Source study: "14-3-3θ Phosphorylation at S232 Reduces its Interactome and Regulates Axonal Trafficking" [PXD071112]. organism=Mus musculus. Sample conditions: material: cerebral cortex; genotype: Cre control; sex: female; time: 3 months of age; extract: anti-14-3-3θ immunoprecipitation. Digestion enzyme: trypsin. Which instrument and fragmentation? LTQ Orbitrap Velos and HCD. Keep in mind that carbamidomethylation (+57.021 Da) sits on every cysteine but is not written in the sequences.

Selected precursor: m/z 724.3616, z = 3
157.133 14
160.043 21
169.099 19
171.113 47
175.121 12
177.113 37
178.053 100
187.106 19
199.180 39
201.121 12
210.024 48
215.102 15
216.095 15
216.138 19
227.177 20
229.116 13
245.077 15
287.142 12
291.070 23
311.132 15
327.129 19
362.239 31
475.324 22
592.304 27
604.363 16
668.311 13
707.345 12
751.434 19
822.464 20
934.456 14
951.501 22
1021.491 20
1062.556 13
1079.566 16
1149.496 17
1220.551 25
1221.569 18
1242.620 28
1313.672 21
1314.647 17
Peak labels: -
Peptide: unidentified
Measured neutral mass: 2170.063 Da